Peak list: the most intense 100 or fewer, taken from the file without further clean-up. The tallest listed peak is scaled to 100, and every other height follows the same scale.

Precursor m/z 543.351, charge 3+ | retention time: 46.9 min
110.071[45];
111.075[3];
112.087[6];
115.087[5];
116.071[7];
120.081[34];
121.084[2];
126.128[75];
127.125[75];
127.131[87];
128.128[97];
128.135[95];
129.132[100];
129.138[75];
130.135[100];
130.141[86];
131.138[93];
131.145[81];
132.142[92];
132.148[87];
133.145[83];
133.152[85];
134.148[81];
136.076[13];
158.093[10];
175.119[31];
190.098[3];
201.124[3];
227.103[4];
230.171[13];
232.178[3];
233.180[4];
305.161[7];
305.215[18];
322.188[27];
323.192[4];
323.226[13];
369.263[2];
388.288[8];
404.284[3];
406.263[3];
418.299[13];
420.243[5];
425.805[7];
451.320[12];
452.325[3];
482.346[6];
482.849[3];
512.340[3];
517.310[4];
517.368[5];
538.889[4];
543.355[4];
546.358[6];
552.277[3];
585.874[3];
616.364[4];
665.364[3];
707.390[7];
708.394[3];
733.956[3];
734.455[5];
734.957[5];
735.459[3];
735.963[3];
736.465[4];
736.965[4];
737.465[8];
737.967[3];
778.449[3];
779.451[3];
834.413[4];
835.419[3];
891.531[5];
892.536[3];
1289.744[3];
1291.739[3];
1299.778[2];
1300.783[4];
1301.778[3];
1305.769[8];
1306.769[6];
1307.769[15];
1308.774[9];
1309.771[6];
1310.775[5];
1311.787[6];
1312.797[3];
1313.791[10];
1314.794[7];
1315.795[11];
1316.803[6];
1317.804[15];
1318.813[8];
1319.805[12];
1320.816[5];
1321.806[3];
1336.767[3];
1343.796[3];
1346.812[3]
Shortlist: {"[+304.2071]-K[+304.2071]LLLTEFR": "99%"}
PTMs: a TMTpro tag on the N-terminus and a TMTpro tag on K1
Calculated monoisotopic mass: 1627.0318 Da
Intensity explained: 80%
Bond coverage: 6 of 7
Protein: Nibrin (NBN, O60934)
Location: 653-660
Species: Homo sapiens
Observed mass: 1627.031 Da
Peak identities:
Imm-R-NH3	112.087
Imm-F	120.081
Imm-F iso1	121.084
tag reporter	126.128
tag reporter	127.125
tag reporter	127.131
tag reporter	128.128
tag reporter	128.135
tag reporter	129.132
tag reporter	129.138
tag reporter	130.135
tag reporter	130.141
tag reporter	131.138
tag reporter	131.145
tag reporter	132.142
tag reporter	132.148
tag reporter	133.145
tag reporter	133.152
tag reporter	134.148
y1-NH3	158.093
y1	175.119
y2-NH3	305.161
intact tag	305.215
y2	322.188
y2 iso1	323.192
b1++	369.263
b2++	425.805
b3++	482.346
b3++ iso1	482.849
b4++	538.889
precursor+++	543.355
y4	552.277
y5	665.364
y6	778.449
y6 iso1	779.451
y7	891.531
y7 iso1	892.536

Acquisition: The sample comes from Homo sapiens. The digest was prepared with trypsin. Tandem mass spectra were obtained on Orbitrap Exploris 480 by means of HCD fragmentation.